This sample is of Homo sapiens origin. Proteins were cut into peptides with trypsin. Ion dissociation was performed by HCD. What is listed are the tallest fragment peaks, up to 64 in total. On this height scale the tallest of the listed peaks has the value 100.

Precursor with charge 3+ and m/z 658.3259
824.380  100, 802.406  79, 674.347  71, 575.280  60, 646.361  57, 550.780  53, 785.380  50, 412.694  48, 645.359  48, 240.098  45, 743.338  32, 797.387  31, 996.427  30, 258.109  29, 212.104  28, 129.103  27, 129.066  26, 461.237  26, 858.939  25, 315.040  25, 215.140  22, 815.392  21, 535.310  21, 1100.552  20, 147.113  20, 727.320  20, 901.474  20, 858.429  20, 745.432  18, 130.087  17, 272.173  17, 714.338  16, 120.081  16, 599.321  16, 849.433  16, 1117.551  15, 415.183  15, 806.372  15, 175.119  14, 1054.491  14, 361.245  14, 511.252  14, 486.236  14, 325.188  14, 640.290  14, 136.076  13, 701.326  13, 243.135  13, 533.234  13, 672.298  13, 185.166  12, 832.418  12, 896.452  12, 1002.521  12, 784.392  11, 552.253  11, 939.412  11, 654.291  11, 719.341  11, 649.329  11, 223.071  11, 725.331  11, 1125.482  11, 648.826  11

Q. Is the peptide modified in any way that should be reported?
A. No modifications to list.

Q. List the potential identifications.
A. EQPPGYAIDTVQVNGQEK
Conf.: near certain, 99%
Runners-up: none in contention

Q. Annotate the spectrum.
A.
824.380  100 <?>, 802.406  79 <y7>, 674.347  71 <y6>, 575.280  60 <y5>, 646.361  57 <?>, 550.780  53 <?>, 785.380  50 <y7-NH3>, 412.694  48 <?>, 645.359  48 <?>, 240.098  45 <b2-H2O>, 743.338  32 <b7>, 797.387  31 <?>, 996.427  30 <?>, 258.109  29 <b2>, 212.104  28 <?>, 129.103  27 <y1-H2O>, 129.066  26 <?>, 461.237  26 <y4>, 858.939  25 <y16++ 13C>, 315.040  25 <?>, 215.140  22 <?>, 815.392  21 <?>, 535.310  21 <?>, 1100.552  20 <?>, 147.113  20 <y1>, 727.320  20 <?>, 901.474  20 <y8>, 858.429  20 <y16++>, 745.432  18 <?>, 130.087  17 <y1-NH3>, 272.173  17 <?>, 714.338  16 <?>, 120.081  16 <?>, 599.321  16 <internal PPGYAI>, 849.433  16 <y16-H2O++>, 1117.551  15 <y10>, 415.183  15 <?>, 806.372  15 <?>, 175.119  14 <?>, 1054.491  14 <b10-H2O>, 361.245  14 <?>, 511.252  14 <?>, 486.236  14 <internal PPGYA>, 325.188  14 <?>, 640.290  14 <?>, 136.076  13 <Y immonium>, 701.326  13 <?>, 243.135  13 <?>, 533.234  13 <?>, 672.298  13 <b6>, 185.166  12 <?>, 832.418  12 <?>, 896.452  12 <?>, 1002.521  12 <y9>, 784.392  11 <y7-H2O>, 552.253  11 <?>, 939.412  11 <?>, 654.291  11 <b6-H2O>, 719.341  11 <?>, 649.329  11 <?>, 223.071  11 <?>, 725.331  11 <b7-H2O>, 1125.482  11 <?>, 648.826  11 <?>

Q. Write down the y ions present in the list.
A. y1, y4, y5, y6, y7, y8, y9, y10 and y16.

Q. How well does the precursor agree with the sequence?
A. With a calculated m/z of 658.3252, the error comes to +1.1 ppm.

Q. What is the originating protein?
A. Mitochondrial Rho GTPase 2 (RHOT2, Q8IXI1), residues 448 to 465.

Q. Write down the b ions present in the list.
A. b2, b6 and b7.